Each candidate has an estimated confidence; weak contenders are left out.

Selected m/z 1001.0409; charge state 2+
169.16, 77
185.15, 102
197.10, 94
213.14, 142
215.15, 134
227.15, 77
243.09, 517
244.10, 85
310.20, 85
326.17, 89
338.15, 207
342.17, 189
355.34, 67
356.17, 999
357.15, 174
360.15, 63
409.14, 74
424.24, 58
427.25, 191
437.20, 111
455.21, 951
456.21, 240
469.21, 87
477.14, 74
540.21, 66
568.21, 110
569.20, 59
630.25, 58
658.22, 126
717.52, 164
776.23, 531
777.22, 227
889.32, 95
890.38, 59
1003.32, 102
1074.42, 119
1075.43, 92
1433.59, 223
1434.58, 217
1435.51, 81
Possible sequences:
* ELIVIPVYANLPSDMQAK (prob. 99%)
Modifications: none; Formula: C91H149N21O27S; Precursor mass error: +1.0 ppm; Bonds covered: 9 of 17; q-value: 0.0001; Protein: RNA helicase (l(2)37Cb, Q9VIZ3); Observed mass: 2000.067 Da; Order not fixed by the main ion series: E1-L2, P6-Y8, P12-D14, M15-K18
Assignments: a2+ = 215.15, b2+ = 243.09, b3-H2O+ = 338.15, b3+ = 356.17, b3+ 13C = 357.15, a4+ = 427.25, b4-H2O+ = 437.20, b4+ = 455.21, b4+ 13C = 456.21, y4+ = 477.14, a5+ = 540.21, b5+ = 568.21, y13++ = 717.52, y7+ = 776.23, y7+ 13C = 777.22, y8+ = 889.32, y8+ 13C = 890.38, y9+ = 1003.32, y10+ = 1074.42, y10+ 13C = 1075.43, y13+ = 1433.59, y13+ 13C = 1434.58

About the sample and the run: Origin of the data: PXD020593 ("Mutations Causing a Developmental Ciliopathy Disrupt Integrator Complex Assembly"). Species listed for the study: Drosophila melanogaster and Homo sapiens. Recorded for this sample: strain: S2. Digest: trypsin. Run on Orbitrap Fusion. Fragment masses are of low resolution, good to about 0.5 m/z.